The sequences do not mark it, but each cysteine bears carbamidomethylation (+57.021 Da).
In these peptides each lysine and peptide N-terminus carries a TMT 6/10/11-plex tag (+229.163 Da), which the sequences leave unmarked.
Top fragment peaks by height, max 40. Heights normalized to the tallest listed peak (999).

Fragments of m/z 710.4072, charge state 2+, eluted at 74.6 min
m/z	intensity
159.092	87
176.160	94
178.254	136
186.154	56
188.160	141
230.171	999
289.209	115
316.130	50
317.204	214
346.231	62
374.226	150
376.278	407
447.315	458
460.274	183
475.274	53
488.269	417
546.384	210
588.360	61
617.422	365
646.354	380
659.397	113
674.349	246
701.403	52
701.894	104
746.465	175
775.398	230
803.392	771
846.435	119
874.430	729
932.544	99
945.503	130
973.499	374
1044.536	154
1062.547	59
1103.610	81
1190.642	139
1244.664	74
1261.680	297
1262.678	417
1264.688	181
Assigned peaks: 159.092 Imm-W, 230.171 intact tag, 289.209 a1, 316.130 internal WE, 317.204 b1, 346.231 a2, 374.226 b2, 376.278 y1, 447.315 y2, 460.274 a3, 488.269 b3, 546.384 y3, 617.422 y4, 646.354 a4, 674.349 b4, 701.403 parent-H2O²⁺, 701.894 parent-NH3²⁺, 746.465 y5, 775.398 a5, 803.392 b5, 846.435 a6, 874.430 b6, 932.544 y6, 945.503 a7, 973.499 b7, 1044.536 b8, 1103.610 y8
Best candidate: SGNWEAVAK, secure, 99%
Formula: C58[13C]8H104N14[15N]2O18
Calculated monoisotopic mass: 1418.7924 Da
Bonds covered: 8 of 8
Precursor neutral mass: 1418.800 Da

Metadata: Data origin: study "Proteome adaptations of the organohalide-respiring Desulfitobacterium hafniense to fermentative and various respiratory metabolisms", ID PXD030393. The sample analysed here came from Desulfitobacterium hafniense DCB-2. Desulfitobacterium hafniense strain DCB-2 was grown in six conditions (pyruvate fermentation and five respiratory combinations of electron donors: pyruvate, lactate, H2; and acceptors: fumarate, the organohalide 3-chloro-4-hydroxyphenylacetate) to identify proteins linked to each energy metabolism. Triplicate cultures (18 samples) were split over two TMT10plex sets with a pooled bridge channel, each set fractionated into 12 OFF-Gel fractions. Experimental condition: strain: DCB-2; material: cells; extract: OFF-Gel peptide fraction; fraction: 06. The peptides result from digestion with trypsin. Fragment spectra were generated by HCD and measured on Orbitrap Fusion Lumos.